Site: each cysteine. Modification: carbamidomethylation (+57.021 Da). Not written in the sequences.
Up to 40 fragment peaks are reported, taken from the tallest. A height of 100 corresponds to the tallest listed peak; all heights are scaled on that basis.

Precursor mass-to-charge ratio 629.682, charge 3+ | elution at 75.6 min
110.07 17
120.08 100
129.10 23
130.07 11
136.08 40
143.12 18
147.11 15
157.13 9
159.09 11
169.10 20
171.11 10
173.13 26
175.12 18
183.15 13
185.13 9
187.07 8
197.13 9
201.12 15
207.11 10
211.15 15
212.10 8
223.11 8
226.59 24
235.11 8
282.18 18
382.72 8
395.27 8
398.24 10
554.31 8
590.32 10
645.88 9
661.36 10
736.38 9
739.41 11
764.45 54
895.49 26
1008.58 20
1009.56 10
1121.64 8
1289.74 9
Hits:
  LSFSYPALLMPLIHER (confidence 50%)
  LSFSYPALIMPLIHER (confidence 50%)
The sequence fits with Ile and with Leu.
Fragment matches for the leading candidate:
110.07 17 Imm-H
120.08 100 Imm-F
129.10 23 unknown
130.07 11 unknown
136.08 40 Imm-Y
143.12 18 unknown
147.11 15 unknown
157.13 9 int(AL-28)
159.09 11 unknown
169.10 20 int(PA)
171.11 10 unknown
173.13 26 a2
175.12 18 y1
183.15 13 int(PL-28)
185.13 9 int(AL)
187.07 8 unknown
197.13 9 unknown
201.12 15 b2
207.11 10 int(SF-28)
211.15 15 int(PL)
212.10 8 unknown
223.11 8 unknown
226.59 24 unknown
235.11 8 int(SF)
282.18 18 int(PAL)
382.72 8 y6^2+
395.27 8 int(PALL)
398.24 10 unknown
554.31 8 y4
590.32 10 unknown
645.88 9 unknown
661.36 10 unknown
736.38 9 unknown
739.41 11 unknown
764.45 54 y6
895.49 26 y7
1008.58 20 y8
1009.56 10 unknown
1121.64 8 y9
1289.74 9 y11

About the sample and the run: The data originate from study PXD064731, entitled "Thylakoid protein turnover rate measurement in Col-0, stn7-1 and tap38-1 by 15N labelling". Organism: Arabidopsis thaliana. Conditions of this sample: strain: Col-0; genotype: wild type; treatment: 15N metabolic labelling. Digestion of the proteins employed trypsin. Instrument: Orbitrap Exploris 240 (fragmentation by HCD).